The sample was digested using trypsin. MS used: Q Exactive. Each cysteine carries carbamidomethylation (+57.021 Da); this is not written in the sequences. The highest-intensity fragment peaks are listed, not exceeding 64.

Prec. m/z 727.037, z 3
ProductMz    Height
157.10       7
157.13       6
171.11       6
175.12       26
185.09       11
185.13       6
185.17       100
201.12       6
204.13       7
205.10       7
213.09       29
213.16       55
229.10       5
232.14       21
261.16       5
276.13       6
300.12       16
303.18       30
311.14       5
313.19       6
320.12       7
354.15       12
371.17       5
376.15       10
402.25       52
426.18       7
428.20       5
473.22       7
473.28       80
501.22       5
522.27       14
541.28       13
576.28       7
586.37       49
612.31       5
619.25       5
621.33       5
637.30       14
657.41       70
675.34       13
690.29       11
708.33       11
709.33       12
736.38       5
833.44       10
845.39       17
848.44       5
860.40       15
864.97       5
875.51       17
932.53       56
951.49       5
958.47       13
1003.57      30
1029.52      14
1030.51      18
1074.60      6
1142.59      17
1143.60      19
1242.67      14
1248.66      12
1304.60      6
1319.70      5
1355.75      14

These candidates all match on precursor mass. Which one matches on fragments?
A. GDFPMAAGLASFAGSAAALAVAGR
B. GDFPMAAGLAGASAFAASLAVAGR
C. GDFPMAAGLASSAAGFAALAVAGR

The answer is C.

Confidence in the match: 99%
Assigned peaks: 157.13 internal LA-CO | 171.11 internal GL | 175.12 y1 | 185.13 internal LA | 205.10 internal GF | 229.10 internal PM | 232.14 y2 | 276.13 internal AGF | 303.18 y3 | 313.19 internal AAGL | 320.12 b3 | 371.17 internal PMAA | 402.25 y4 | 428.20 internal PMAAG | 473.28 y5 | 541.28 internal PMAAGL | 586.37 y6 | 619.25 b6 | 657.41 y7 | 690.29 b7 | 860.40 b9 | 875.51 y9 | 932.53 y10 | 1003.57 y11 | 1074.60 y12 | 1248.66 y14 | 1304.60 b15 | 1319.70 y15
Looks chimeric with: LVSPDYFLVLALHADGNFGK/3 at m/z 726.05, with 204.13 y2 | 213.16 b2 | 522.27 y5 | 637.30 y6 | 675.34 b6 | 708.33 y7 | 845.39 y8 | 958.47 y9 | 1029.52 y10 | 1142.59 y11